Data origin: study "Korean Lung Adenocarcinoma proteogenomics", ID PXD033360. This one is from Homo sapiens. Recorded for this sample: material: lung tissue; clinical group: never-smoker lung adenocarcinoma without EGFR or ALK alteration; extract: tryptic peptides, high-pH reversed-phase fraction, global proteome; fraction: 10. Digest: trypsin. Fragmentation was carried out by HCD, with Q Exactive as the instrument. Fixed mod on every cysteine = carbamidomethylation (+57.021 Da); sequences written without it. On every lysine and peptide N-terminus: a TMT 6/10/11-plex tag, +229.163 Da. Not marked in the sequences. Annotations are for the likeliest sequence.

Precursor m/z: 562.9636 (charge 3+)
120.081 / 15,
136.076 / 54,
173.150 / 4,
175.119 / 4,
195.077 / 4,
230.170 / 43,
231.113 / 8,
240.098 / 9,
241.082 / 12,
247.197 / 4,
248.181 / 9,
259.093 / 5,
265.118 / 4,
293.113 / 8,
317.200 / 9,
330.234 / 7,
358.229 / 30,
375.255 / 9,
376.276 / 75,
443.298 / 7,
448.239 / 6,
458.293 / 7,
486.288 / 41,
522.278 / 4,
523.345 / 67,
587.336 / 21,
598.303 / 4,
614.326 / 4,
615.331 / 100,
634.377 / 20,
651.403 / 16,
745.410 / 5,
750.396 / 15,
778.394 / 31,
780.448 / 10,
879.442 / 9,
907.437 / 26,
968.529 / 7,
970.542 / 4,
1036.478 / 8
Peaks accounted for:
* 120.081 = imm F
* 136.076 = imm Y
* 230.170 = intact tag
* 241.082 = int. EE-H2O
* 259.093 = int. EE
* 265.118 = int. EY-CO
* 293.113 = int. EY
* 330.234 = a1
* 358.229 = b1
* 376.276 = y1
* 458.293 = a2
* 486.288 = b2
* 523.345 = y2
* 587.336 = a3
* 598.303 = b3-NH3
* 615.331 = b3
* 634.377 = y3-NH3
* 651.403 = y3
* 750.396 = a4
* 778.394 = b4
* 780.448 = y4
* 879.442 = a5
* 907.437 = b5
* 1036.478 = b6
First choice: QQEYEEQFK
How sure: 99%
Modified residues: only the fixed ones
Chemical formula: C70[13C]8H117N15[15N]2O24
Calculated monoisotopic mass: 1685.8666 Da
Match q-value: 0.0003
Residues whose order the peaks leave open: none